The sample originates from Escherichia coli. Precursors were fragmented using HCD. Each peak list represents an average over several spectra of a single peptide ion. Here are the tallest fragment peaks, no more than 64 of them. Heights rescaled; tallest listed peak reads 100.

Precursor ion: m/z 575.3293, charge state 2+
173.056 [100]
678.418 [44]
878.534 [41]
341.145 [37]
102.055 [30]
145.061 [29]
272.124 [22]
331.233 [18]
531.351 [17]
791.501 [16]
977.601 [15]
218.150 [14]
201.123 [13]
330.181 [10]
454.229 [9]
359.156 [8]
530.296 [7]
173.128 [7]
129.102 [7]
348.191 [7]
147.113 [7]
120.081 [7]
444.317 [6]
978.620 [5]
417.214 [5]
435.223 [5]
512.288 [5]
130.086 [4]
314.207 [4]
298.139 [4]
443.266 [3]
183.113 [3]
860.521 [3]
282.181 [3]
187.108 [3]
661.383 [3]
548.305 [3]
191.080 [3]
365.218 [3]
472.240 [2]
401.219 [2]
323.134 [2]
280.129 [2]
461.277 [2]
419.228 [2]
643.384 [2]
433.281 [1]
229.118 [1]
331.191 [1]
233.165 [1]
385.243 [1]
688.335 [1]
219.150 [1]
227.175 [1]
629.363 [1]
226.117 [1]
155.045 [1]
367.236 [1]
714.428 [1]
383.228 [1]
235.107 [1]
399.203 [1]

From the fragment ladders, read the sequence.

In neutral form, the 2+ precursor at m/z 575.3293 has a mass of 1148.644 Da.

Series: y; read from: C-terminus; start: water plus a proton (19.018):
y1 147.113: +128.095 = K
y2 218.150: +71.037 = A
y3 331.233: +113.083 = L/I
y4 444.317: +113.084 = L/I
y5 531.351: +87.034 = S
y6 678.418: +147.067 = F
y7 791.501: +113.083 = L/I
y8 878.534: +87.033 = S
y9 977.601: +99.067 = V
From: last y ion; to: whole peptide (MH+); difference: 172.05 = a mass that would fit D + G

Stepping through the b ions from the N-terminus, beginning from a proton (1.007):
b? 173.056: +172.049 = a mass that would fit D + G
b? 272.124: +99.068 = V
b? 359.156: +87.032 = S
b? 472.240: +113.084 = L/I

Together the steps give <172.049>VSLFSLLAK, with each open stretch written as its mass. Leu and Ile weigh the same, so both are written L.

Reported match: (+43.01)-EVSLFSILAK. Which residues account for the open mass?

172.049 = (+43.01)-E (calculated 172.048)
Total: 1148.644 Da calculated, 1148.644 Da from the precursor.

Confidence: high, 99%
Marked peaks:
y1+	147.113
y2+	218.150
y3+	331.233
y4+	444.317
y5+	531.351
y6+	678.418
y7+	791.501
y8+	878.534
y9+	977.601
b1+	173.056
b2+	272.124
b3+	359.156
b4+	472.240
y1-H2O+	129.102
y1-NH3+	130.086
y2-NH3+	201.123
y3-NH3+	314.207
y8-H2O+	860.521
b3-H2O+	341.145
b4-H2O+	454.229
b6-H2O+	688.335
a1+	145.061
internal VS	187.108
internal IL	227.175
internal FS	235.107
internal SLF-H2O	330.181
internal SLF	348.191
internal SILA	385.243
internal SLFS	435.223
internal LFSI	461.277
immonium E	102.055
immonium F	120.081
y2+ M+1	219.150
y9+ M+1	978.620